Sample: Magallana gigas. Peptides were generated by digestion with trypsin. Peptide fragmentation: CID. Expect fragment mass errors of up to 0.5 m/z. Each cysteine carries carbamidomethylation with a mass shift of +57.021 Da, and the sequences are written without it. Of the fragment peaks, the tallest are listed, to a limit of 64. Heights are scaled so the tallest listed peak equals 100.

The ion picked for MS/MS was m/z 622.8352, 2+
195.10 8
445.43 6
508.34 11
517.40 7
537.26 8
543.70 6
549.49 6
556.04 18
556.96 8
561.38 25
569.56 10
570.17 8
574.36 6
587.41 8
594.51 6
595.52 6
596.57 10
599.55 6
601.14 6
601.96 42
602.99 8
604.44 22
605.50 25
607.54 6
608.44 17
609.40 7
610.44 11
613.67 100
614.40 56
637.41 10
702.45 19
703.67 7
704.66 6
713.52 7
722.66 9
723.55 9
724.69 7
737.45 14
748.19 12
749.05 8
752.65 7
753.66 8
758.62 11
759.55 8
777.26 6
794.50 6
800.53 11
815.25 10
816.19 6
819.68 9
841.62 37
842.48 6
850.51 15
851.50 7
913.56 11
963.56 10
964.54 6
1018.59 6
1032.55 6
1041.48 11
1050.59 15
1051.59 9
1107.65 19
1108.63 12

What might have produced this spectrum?
HGSLLEYLQGK
Confidence in the match: high
Other candidates: nothing close

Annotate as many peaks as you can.
b(2) 195.10 | y(4) 445.43 | b(5) 508.34 | y(5) 608.44 | parent-H2O²⁺ 613.67 | b(6) 637.41 | y(6) 737.45 | b(7) 800.53 | y(7) 850.51 | y(7) isotope 851.50 | b(8) 913.56 | y(8) 963.56 | y(8) isotope 964.54 | y(9)-H2O 1032.55 | b(9) 1041.48 | y(9) 1050.59 | y(9) isotope 1051.59 | y(10) 1107.65 | y(10) isotope 1108.63

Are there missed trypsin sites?
It has none.

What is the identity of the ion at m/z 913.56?
The peak at m/z 913.56 is the ion b(8), which here means the first 8 residues (HGSLLEYL), charge 1+.